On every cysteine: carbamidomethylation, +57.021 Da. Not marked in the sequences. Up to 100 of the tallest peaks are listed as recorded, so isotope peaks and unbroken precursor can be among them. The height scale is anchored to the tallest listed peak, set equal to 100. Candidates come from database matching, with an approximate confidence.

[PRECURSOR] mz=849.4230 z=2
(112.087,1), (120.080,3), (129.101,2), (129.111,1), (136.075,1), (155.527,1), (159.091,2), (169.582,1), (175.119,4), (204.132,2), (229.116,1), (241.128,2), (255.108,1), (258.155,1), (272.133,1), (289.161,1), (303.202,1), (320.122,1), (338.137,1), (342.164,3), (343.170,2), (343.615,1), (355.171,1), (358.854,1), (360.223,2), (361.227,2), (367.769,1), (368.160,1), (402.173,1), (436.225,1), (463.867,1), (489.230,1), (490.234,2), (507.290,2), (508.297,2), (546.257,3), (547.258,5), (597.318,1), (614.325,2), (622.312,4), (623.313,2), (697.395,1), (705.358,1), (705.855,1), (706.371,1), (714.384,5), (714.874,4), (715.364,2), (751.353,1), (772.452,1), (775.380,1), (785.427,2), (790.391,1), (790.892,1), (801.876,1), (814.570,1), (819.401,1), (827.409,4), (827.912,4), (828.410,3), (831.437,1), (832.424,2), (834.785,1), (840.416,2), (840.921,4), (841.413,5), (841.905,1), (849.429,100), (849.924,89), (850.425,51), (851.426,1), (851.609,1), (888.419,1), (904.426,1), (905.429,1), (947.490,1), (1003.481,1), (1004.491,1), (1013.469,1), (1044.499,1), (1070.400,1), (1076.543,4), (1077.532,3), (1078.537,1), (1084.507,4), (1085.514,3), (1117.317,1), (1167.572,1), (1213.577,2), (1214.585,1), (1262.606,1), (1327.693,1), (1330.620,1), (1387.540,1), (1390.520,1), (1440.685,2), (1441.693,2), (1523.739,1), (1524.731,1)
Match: TRNLEAYVEWFNR
ID confidence: near certain, 99%
Modified residues: none
Elemental formula: C77H112N22O22
Order not shown by the fragments: T1-R2, N3-L4, Y7-V8
Identified fragments: 112.087 -> imm R-NH3, 120.080 -> imm F, 136.075 -> imm Y, 159.091 -> imm W, 175.119 -> y(1), 241.128 -> b(2)-NH3, 258.155 -> b(2), 272.133 -> y(2)-NH3, 289.161 -> y(2), 355.171 -> b(3)-NH3, 436.225 -> y(3), 614.325 -> b(5), 622.312 -> y(4), 623.313 -> y(4) 13C, 705.358 -> b(11)²⁺, 705.855 -> b(11)²⁺ 13C, 751.353 -> y(5), 790.391 -> y(12)-NH3²⁺, 790.892 -> y(12)-NH3²⁺ 13C, 832.424 -> y(6)-H2O, 840.416 -> prec-H2O²⁺, 840.921 -> prec-NH3²⁺, 947.490 -> b(8), 1013.469 -> y(7), 1076.543 -> b(9), 1084.507 -> y(8), 1085.514 -> y(8) 13C, 1213.577 -> y(9), 1214.585 -> y(9) 13C, 1262.606 -> b(10), 1440.685 -> y(11), 1441.693 -> y(11) 13C, 1523.739 -> b(12), 1524.731 -> b(12) 13C

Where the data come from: Method used for fragmentation: HCD. These are synthetic peptides, not a digest.